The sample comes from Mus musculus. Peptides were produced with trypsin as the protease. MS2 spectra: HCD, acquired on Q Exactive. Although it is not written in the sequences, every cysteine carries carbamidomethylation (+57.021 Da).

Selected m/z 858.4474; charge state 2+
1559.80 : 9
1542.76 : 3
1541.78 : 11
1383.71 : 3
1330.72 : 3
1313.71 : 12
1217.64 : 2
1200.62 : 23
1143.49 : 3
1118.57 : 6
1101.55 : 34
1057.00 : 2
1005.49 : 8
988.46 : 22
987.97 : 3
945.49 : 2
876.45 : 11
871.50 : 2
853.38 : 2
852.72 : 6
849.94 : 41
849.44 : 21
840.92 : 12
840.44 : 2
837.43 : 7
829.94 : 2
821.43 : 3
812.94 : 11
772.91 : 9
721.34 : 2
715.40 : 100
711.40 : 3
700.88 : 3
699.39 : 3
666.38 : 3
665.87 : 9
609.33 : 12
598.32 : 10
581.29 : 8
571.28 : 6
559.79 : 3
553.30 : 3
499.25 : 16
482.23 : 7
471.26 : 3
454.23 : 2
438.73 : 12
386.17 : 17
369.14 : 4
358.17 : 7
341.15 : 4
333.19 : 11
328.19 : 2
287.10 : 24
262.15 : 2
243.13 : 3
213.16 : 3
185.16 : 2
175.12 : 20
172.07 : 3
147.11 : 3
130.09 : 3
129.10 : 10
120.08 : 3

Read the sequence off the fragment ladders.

Precursor neutral mass is 1714.880 Da (m/z 858.4474, charge state 2+).

Here is the y series, read from the C-terminus and starting from water plus a proton (19.018):
y1 175.12: +156.10 = R
y2 262.15: +87.03 = S
y3 333.19: +71.04 = A
y? 876.45: +543.26 = residues not identified by this step
y? 1005.49: +129.04 = E
y? 1118.57: +113.08 = L/I
y? 1217.64: +99.07 = V
y? 1330.72: +113.08 = L/I
Whole peptide (MH+) minus the last y ion: 385.17 = residues not identified by this step

b ions, from the N-terminus, starting at a proton (1.007):
b2 172.07: +171.06 = a gap that may be G + N (this step gives no order)
b3 287.10: +115.03 = D
b4 386.17: +99.07 = V
b5 499.25: +113.08 = L/I
b6 598.32: +99.07 = V
b7 711.40: +113.08 = L/I
b8 840.44: +129.04 = E
b? 1383.71: +543.27 = residues not identified by this step
b? 1541.78: +158.07 = a gap that may be A + S, or G + T (this step gives no order)
Whole peptide (MH+, less water) minus the last b ion: 156.10 = R

Together the steps give <gap 171.06>DVLVLE<gap 543.27>ASR, with each open stretch written as its mass. L = Leu or Ile.

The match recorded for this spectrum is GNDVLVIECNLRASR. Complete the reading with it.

171.06 Da is GN, whose residues add up to 171.064.
543.27 Da is C(cam)NLR, whose residues add up to 543.259.
The peptide's calculated mass is 1714.878 Da.

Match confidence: 99%
Fragment matches: {"175.12": "y1 +R", "262.15": "y2 +S", "333.19": "y3 +A", "876.45": "y7", "438.73": "y7²⁺", "1005.49": "y8 +E", "1118.57": "y9 +I", "559.79": "y9²⁺", "1217.64": "y10 +V", "609.33": "y10²⁺", "1330.72": "y11 +L", "665.87": "y11²⁺", "715.40": "y12²⁺ +V", "772.91": "y13²⁺ +D", "829.94": "y14²⁺ +N", "172.07": "b2 +GN", "287.10": "b3 +D", "386.17": "b4 +V", "499.25": "b5 +L", "598.32": "b6 +V", "711.40": "b7 +I", "840.44": "b8 +E", "1383.71": "b12", "1541.78": "b14 +AS", "699.39": "y6-NH3", "988.46": "y8-NH3", "1101.55": "y9-NH3", "1200.62": "y10-NH3", "1313.71": "y11-NH3", "821.43": "y14-NH3²⁺", "369.14": "b4-NH3", "482.23": "b5-NH3", "581.29": "b6-NH3", "358.17": "a4", "471.26": "a5", "849.44": "precursor-H2O²⁺", "849.94": "precursor-NH3²⁺", "185.16": "internal VL-CO", "213.16": "internal VL", "243.13": "internal IE", "328.19": "internal DVL"}